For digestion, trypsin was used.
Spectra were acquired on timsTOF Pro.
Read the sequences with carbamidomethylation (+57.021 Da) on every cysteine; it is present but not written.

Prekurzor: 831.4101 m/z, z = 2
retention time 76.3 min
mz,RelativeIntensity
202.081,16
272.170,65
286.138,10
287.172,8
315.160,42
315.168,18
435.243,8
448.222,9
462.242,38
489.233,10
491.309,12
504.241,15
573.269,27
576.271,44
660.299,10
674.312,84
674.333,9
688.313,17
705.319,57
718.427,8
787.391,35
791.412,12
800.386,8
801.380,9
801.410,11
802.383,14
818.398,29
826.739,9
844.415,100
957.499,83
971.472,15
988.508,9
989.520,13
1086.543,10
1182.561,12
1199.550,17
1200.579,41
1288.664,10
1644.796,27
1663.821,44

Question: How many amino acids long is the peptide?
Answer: It contains 15 residues.

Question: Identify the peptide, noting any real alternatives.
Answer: SNLFNEIGLTEGDPR - 99%

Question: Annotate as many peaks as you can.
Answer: b2 at 202.081 | y2 at 272.170 | a3 at 287.172 | b3 at 315.168 | b4 at 462.242 | LFNE internal at 504.241 | y5 at 573.269 | b5 at 576.271 | y6 at 674.312 | y12 2+ at 674.333 | b6 at 705.319 | y7 at 787.391 | b7-H2O at 800.386 | b7-NH3 at 801.380 | b7 at 818.398 | y8 at 844.415 | y9 at 957.499 | b9-NH3 at 971.472 | b9 at 988.508 | y10 at 1086.543 | y11-H2O at 1182.561 | y11 at 1200.579

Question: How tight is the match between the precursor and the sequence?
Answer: Compared with the calculated m/z (831.4101), the error amounts to 0.0 ppm.

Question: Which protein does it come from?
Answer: TonB-dependent receptor (BKM63_07250, A0A1J7BVF0), residues 837 to 851 (shared; other genes: 1).